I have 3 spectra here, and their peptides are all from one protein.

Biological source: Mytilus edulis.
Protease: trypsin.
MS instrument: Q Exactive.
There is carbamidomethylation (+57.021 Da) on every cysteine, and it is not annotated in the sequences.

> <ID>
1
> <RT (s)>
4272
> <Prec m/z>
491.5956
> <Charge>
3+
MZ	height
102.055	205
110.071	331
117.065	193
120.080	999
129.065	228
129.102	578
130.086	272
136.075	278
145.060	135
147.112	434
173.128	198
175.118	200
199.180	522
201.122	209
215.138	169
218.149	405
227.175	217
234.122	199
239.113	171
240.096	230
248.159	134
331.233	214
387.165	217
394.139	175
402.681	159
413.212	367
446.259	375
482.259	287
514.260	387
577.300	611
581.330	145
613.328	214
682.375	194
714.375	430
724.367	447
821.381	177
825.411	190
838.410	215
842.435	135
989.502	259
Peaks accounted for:
ion	m/z
y1	147.112
y3	413.212
y4	514.260
y5	613.328
y6	714.375
y7	842.435
y8	989.502
b2	227.175
y1-H2O	129.102
y1-NH3	130.086
y7-NH3	825.411
a2	199.180
internal-TV-CO	173.128
internal-TV	201.122
internal-TH	239.113
imm(E)	102.055
imm(H)	110.071
imm(F)	120.080
Ranked matches:
  ILEQFQTVTHEK: almost certain, 99%
Probable co-eluting peptide: GSNFMDIAK/2 at m/z 491.74, with b2 145.060, y2 218.149, y3 331.233, y4 446.259, y5 577.300, y6 724.367, y7 838.410

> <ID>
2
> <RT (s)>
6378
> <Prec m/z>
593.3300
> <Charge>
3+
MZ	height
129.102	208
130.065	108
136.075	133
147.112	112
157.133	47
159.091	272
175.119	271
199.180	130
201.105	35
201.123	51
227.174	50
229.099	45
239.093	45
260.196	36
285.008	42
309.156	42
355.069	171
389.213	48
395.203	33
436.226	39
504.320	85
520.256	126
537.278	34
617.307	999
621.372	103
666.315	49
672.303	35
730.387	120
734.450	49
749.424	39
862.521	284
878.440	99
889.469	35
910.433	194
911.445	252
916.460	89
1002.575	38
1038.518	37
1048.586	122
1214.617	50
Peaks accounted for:
ion	m/z
y1	175.119
y3	389.213
y4	520.256
y5	617.307
y5^2+	309.156
y6	730.387
y7	916.460
y10	1214.617
b2	227.174
b6	621.372
b7	734.450
b8	862.521
b9	1048.586
a2	199.180
internal-PM-CO	201.105
internal-VT	201.123
internal-PM	229.099
internal-VTHG	395.203
internal-HGIQ	436.226
imm(W)	159.091
Ranked matches:
  ILVTHGIQWLPMVDR: almost certain, 99%

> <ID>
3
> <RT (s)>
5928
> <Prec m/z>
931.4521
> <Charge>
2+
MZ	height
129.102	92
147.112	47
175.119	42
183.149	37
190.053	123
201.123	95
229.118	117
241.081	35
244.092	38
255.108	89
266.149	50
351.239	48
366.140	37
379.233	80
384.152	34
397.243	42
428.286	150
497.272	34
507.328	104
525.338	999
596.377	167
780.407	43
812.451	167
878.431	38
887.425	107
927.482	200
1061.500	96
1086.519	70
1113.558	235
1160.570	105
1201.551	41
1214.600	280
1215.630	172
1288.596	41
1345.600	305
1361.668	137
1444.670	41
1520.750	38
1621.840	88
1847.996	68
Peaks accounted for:
ion	m/z
y1	147.112
y4	428.286
y5	525.338
y6	596.377
y8	812.451
y9	927.482
y10	1113.558
y11	1214.600
y12	1361.668
b2	229.118
y1-H2O	129.102
a2	201.123
internal-EN	244.092
internal-APP	266.149
internal-PPAL	379.233
Ranked matches:
  VENGTFTWDSEAPPALK: almost certain, 99%
Probable co-eluting peptide: AISFVGSDQAGSYIYER/2 at m/z 931.95, with y1 175.119, y7 887.425, y9 1086.519, y10 1201.551, y12 1345.600, y13 1444.670

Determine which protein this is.
ABC-type glutathione-S-conjugate transporter (MEDL_3617, A0A8S3PYI9).

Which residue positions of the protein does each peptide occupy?
VENGTFTWDSEAPPALK (291-307), ILVTHGIQWLPMVDR (468-482), ILEQFQTVTHEK (540-551).

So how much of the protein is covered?
The coverage comes to 44 of 1181 residues, or 4%.